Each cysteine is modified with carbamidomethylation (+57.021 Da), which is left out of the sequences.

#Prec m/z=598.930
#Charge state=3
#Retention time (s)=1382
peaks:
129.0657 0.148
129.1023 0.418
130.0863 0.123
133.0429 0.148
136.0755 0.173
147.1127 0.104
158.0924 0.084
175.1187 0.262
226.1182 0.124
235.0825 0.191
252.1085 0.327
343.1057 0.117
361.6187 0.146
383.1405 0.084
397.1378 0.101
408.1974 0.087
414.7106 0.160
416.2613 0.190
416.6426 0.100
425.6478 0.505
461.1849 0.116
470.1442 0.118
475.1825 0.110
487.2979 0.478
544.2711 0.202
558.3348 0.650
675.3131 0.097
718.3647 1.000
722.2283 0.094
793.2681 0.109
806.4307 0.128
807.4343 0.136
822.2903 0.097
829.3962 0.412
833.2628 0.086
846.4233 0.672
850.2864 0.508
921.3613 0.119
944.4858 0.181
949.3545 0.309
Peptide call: CGHDHDAGVQCAAQIR (prob. 99%)
Theoretical neutral mass: 1793.7686 Da
Precursor neutral mass: 1793.768 Da
Order not shown by the fragments: C1-D4, H5-D6, Q14-I15
Annotated peaks: int(AG) 129.0657, a1 133.0429, y1-NH3 158.0924, y1 175.1187, b6 2+ 361.6187, b7 2+ 397.1378, y3 416.2613, b8-H2O 2+ 416.6426, b8 2+ 425.6478, b4 470.1442, b9 2+ 475.1825, y4 487.2979, y5 558.3348, y6 718.3647, b6 722.2283, b7 793.2681, a8 822.2903, y7-NH3 829.3962, y7 846.4233, b8 850.2864, a9 921.3613, b9 949.3545

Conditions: The sample comes from Sparus aurata. Digestion was done with trypsin. Instrument: Q Exactive.